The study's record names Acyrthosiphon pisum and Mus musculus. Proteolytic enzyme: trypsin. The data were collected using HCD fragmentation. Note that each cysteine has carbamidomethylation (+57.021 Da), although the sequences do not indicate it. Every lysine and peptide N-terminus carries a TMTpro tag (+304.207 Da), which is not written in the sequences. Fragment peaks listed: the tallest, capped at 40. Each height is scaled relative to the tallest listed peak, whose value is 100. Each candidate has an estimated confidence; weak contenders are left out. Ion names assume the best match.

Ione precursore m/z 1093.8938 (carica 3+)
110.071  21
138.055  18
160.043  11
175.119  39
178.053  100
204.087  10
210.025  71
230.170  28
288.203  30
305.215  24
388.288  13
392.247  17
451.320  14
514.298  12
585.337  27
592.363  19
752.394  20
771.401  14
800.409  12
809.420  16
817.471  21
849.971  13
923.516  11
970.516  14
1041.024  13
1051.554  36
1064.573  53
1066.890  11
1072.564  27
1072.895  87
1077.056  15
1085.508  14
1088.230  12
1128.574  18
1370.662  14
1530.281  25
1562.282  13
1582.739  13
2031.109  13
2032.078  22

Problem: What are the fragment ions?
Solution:
* 110.071 = immonium H
* 175.119 = y1
* 288.203 = y2
* 305.215 = tag ion
* 392.247 = b1
* 514.298 = y4
* 585.337 = y5
* 592.363 = b3
* 752.394 = b4
* 771.401 = y7
* 809.420 = b5
* 1064.573 = y10-CH4SO
* 1072.564 = precursor-CH4SO³⁺
* 1072.895 = precursor-CH4SO³⁺ M+1
* 1128.574 = y10
* 1370.662 = b10
* 1582.739 = b12

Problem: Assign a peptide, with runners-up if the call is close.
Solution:
  STVCGPESFTPDHKPLM(+15.99)GEAPELR, probability 99%

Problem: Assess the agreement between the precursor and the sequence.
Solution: The theoretical m/z is 1093.8926, which gives an error of +1.1 ppm.

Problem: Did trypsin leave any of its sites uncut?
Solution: No.

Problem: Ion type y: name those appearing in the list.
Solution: y1, y2, y4, y5, y7 and y10.